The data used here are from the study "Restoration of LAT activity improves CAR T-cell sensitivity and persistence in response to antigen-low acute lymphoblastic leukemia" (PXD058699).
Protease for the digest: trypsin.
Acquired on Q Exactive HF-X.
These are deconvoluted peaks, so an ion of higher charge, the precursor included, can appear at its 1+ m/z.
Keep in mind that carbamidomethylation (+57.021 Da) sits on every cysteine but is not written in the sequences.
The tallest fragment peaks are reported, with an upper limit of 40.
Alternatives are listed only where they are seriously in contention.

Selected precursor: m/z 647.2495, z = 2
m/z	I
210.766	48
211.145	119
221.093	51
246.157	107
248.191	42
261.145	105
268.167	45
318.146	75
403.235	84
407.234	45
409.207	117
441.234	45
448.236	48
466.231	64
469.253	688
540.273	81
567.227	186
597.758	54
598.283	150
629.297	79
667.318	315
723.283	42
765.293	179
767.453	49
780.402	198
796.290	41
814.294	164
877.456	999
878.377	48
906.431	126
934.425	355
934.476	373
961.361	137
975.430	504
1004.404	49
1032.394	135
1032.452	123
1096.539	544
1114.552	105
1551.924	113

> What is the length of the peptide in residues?
11 residues in total.

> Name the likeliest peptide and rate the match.
YGPLS(ph)EPGS(ph)AR
How sure: near certain
Alternative assignments: n/a

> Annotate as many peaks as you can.
| m/z | ion |
|---|---|
| 221.093 | b2 |
| 246.157 | y2 |
| 268.167 | GPL internal |
| 318.146 | b3 |
| 469.253 | y5-H3PO4 |
| 567.227 | y5 |
| 598.283 | y6-H3PO4 |
| 629.297 | b6-H3PO4 |
| 765.293 | y7-H3PO4 |
| 878.377 | y8-H3PO4 |
| 975.430 | y9-H3PO4 |
| 1032.452 | y10-H3PO4 |